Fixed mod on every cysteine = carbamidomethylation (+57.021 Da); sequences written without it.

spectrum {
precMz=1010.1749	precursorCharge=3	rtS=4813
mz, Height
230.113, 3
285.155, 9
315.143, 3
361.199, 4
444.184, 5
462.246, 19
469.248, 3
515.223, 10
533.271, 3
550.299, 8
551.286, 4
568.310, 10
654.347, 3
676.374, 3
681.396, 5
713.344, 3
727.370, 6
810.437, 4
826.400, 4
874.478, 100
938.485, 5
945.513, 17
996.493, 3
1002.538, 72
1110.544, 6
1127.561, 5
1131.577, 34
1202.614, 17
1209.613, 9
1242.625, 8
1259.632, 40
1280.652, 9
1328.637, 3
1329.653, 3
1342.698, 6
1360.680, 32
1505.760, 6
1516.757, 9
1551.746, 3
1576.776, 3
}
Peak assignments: 361.199 y2, 462.246 y3, 676.374 y5, 874.478 y7, 945.513 y8, 1002.538 y9, 1131.577 y10, 1202.614 y11, 1259.632 y12, 1360.680 y13, 1516.757 y15, 285.155 b3, 469.248 b5, 568.310 b6, 681.396 b7, 810.437 b8, 938.485 b9, 1110.544 b11, 1209.613 b12, 1280.652 b13, 1242.625 y12-NH3, 550.299 b6-H2O, 551.286 b6-NH3, 1551.746 b16-H2O, 230.113 internal-TGA, 654.347 internal-PSVLEQ
Candidates: {"AVNPSVLEQGDVAMTGVTGAEGAPTTITWR": "near certain, 99%"}
PTMs: none; Formula: C130H210N36O45S; Calculated monoisotopic mass: 3027.4971 Da; Backbone bonds with an ion: 20 of 29; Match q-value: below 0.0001; Organism: Sordaria macrospora; Observed mass: 3027.503 Da

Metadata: Source species: Sordaria macrospora. Conditions of this sample: strain: R19027 (wild type); genotype: wild type; genome: PRJNA391581; material: mycelium; time: 7 days; medium: BMM liquid medium; method: trypsin digestion, pH 8. Digestion enzyme: trypsin.